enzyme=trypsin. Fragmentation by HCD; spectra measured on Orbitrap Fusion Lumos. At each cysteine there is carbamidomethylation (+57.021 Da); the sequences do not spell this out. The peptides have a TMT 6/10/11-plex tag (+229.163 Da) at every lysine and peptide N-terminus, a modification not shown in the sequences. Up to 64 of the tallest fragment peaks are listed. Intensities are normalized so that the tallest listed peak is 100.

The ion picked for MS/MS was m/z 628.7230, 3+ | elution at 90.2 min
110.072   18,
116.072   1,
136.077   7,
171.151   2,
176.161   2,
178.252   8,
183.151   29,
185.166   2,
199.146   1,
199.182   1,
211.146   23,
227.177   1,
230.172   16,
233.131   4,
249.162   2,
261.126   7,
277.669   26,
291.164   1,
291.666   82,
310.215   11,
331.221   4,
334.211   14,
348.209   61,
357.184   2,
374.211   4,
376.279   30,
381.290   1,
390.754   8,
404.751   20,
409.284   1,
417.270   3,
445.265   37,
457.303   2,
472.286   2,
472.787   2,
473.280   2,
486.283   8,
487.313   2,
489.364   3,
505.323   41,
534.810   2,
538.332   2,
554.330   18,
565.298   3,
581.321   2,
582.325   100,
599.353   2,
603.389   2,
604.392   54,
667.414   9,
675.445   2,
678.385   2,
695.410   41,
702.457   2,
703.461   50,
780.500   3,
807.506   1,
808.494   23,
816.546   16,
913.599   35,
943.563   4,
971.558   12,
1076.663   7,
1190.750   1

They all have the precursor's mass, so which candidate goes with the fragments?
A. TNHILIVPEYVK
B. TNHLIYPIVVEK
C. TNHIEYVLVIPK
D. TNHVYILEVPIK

B, i.e. TNHLIYPIVVEK.

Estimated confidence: confident
Assignments: 110.07 -> Imm-H, 136.08 -> Imm-Y, 171.15 -> int VV-CO, 183.15 -> int PI-CO, 199.15 -> int VV, 199.18 -> int LI-CO, 211.15 -> int PI, 227.18 -> int LI, 230.17 -> intact tag, 233.13 -> int YP-CO, 261.13 -> int YP, 291.67 -> b3(2+), 310.22 -> int PIV, 331.22 -> b1, 348.21 -> b4(2+), 374.21 -> int IYP, 376.28 -> y1, 404.75 -> b5(2+), 409.28 -> int PIVV, 417.27 -> a2, 445.27 -> b2, 457.30 -> y6(2+), 473.28 -> int YPIV, 486.28 -> b6(2+), 487.31 -> y2-H2O, 505.32 -> y2, 534.81 -> b7(2+), 538.33 -> int PIVVE, 554.33 -> a3, 565.30 -> b3-NH3, 582.33 -> b3, 604.39 -> y3, 667.41 -> a4, 678.39 -> b4-NH3, 695.41 -> b4, 703.46 -> y4, 780.50 -> a5, 808.49 -> b5, 816.55 -> y5, 913.60 -> y6, 943.56 -> a6, 971.56 -> b6, 1076.66 -> y7